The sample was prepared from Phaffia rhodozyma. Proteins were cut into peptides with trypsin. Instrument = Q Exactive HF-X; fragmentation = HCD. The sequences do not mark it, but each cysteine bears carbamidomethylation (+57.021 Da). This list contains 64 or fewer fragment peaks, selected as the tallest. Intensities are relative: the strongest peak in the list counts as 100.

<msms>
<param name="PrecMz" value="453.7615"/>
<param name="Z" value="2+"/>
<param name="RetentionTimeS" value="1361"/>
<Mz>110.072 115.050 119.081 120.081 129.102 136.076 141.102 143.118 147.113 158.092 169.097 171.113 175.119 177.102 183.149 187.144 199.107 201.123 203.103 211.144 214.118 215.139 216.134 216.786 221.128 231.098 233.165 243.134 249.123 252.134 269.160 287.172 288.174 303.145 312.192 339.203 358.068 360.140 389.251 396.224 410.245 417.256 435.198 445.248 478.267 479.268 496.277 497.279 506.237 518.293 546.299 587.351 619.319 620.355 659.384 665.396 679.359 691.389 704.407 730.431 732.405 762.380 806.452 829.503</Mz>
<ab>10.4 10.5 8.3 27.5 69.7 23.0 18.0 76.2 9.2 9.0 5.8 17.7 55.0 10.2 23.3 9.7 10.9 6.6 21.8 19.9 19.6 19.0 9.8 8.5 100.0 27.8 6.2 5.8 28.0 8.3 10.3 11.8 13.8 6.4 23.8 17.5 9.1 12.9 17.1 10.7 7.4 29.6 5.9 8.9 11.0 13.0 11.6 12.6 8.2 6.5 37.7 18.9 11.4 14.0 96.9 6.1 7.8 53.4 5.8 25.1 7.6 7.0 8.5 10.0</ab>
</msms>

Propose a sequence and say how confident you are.
SKANAFLR, probability 99%

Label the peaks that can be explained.
* 175.119 = y1
* 691.389 = y6
* 120.081 = immonium F
* 620.355 = y5
* 287.172 = b3
* 619.319 = b6
* 199.107 = b2-NH3
* 269.160 = b3-H2O
* 216.134 = b2
* 158.092 = y1-NH3
* 445.248 = prec-NH3 2+
* 732.405 = b7
* 410.245 = y7 2+
* 704.407 = a7

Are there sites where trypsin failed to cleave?
Missed sites: 1, after K2.

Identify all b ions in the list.
b2, b3, b6 and b7.

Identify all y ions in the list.
y1, y5, y6 and y7.